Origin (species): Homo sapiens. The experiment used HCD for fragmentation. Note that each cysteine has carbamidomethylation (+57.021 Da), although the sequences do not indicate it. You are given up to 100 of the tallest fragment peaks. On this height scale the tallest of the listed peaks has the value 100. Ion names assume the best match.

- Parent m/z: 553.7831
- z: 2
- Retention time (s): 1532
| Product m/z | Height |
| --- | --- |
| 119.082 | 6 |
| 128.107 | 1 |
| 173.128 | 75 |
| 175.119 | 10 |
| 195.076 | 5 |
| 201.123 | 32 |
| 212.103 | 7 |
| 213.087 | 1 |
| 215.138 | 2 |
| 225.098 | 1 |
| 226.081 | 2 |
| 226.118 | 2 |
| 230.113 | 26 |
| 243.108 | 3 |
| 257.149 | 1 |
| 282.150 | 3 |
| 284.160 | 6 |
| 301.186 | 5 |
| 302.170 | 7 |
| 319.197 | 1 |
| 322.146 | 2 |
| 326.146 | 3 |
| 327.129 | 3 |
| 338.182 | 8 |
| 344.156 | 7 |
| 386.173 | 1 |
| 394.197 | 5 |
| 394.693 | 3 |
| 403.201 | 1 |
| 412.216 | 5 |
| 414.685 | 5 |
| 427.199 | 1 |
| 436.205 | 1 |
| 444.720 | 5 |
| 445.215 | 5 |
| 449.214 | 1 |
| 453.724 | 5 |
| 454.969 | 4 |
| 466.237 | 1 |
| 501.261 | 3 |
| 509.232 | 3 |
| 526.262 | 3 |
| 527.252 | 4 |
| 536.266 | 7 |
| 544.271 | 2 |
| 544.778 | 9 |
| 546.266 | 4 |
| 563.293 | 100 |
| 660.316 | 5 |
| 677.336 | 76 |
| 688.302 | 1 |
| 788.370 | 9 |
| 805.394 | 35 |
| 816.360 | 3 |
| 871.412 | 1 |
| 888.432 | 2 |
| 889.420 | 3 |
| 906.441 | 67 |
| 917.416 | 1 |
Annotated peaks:
175.119: y(1) +R
338.182: y(2) +Y
466.237: y(3) +Q
563.293: y(4) +P
282.150: y(4)(2+)
677.336: y(5) +N
805.394: y(6) +Q
403.201: y(6)(2+)
906.441: y(7) +T
453.724: y(7)(2+)
201.123: b(2) +SL
302.170: b(3) +T
544.271: b(5) +QN
449.214: y(3)-NH3
546.266: y(4)-NH3
788.370: y(6)-NH3
888.432: y(7)-H2O
889.420: y(7)-NH3
444.720: y(7)-H2O(2+)
445.215: y(7)-NH3(2+)
501.261: y(8)-H2O(2+)
284.160: b(3)-H2O
412.216: b(4)-H2O
526.262: b(5)-H2O
173.128: a(2)
544.778: p-H2O(2+)
212.103: int(NP)
215.138: int(LT)
226.118: int(PQ)
230.113: int(TQ)
243.108: int(QN)
326.146: int(TQN-H2O)
344.156: int(TQN)
Possible sequences:
1) SLTQNPQYR (confident)
Formula: C47H75N15O16
Calculated monoisotopic mass: 1105.5516 Da
Error: +0.0 ppm
Matched intensity: 88%
Bond coverage: 7 of 8
Protein: Calpain-13 (CAPN13, Q6MZZ7)
Precursor neutral mass: 1105.552 Da
Residues the ladder does not order: S1-L2